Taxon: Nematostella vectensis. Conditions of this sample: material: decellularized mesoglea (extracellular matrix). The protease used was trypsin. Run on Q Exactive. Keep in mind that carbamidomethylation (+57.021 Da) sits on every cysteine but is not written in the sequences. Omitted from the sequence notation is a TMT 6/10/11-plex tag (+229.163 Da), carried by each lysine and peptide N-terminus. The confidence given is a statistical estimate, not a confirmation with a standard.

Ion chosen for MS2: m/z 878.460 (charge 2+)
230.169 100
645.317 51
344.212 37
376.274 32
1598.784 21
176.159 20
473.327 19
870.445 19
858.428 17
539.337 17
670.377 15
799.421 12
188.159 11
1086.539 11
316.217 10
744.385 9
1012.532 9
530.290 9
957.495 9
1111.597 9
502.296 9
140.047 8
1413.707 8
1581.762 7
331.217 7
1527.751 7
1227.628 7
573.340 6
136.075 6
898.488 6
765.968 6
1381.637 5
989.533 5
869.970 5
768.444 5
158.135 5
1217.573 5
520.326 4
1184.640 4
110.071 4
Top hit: NWDVNVEMYK
Probability: 99%
Also possible: none found
PTMs: only the fixed ones
Monoisotopic mass: 1754.9067 Da
Bonds covered: 9 of 9
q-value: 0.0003
From protein: Dynein heavy chain, cytoplasmic (NEMVEDRAFT_v1g241316, A7RXA1)
Residues: 1188-1197
Explained peaks:
* 136.075 = Y immonium
* 230.169 = cleaved tag
* 316.217 = a1
* 344.212 = b1
* 376.274 = y1
* 502.296 = a2
* 530.290 = b2
* 539.337 = y2
* 645.317 = b3
* 670.377 = y3
* 744.385 = b4
* 799.421 = y4
* 858.428 = b5
* 898.488 = y5
* 957.495 = b6
* 1012.532 = y6
* 1086.539 = b7
* 1111.597 = y7
* 1217.573 = b8